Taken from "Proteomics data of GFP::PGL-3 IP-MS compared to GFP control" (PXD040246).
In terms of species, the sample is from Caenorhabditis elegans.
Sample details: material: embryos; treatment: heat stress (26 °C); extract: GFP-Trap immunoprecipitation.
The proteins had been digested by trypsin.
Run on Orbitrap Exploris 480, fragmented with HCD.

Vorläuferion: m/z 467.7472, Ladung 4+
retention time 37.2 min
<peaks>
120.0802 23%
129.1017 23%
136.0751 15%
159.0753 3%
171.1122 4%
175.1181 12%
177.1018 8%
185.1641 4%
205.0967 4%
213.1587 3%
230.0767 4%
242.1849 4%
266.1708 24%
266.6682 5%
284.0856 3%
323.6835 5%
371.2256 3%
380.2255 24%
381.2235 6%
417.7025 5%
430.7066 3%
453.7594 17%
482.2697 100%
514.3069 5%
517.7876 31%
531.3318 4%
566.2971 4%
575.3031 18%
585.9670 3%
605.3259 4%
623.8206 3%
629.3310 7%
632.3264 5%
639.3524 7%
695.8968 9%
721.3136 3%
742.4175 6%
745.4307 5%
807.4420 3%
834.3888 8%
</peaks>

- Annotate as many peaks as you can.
  175.1181: y1 +R
531.3318: y4 +SIR
266.1708: y4++
323.6835: y5++ +D
380.2255: y6++ +L
453.7594: y7++ +F
482.2697: y8++ +G
517.7876: y9++ +A
575.3031: y10++ +D
632.3264: y11++ +N
242.1849: b2 +LK
371.2256: b3 +E
605.3259: b5 +YA
834.3888: b7 +ND
417.7025: b7++
514.3069: y4-NH3
629.3310: y5-NH3
742.4175: y6-NH3
566.2971: y10-H2O++
177.1018: internal GF-CO
205.0967: internal GF
230.0767: internal ND
120.0802: immonium F
136.0751: immonium Y

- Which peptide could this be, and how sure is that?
  LKEYANDAGFLDSIRR
Match confidence: 98%

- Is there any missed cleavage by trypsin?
  2: after K2 and R15.

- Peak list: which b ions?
  b2, b3, b5 and b7.

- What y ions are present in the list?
  y1, y4, y5, y6, y7, y8, y9, y10 and y11.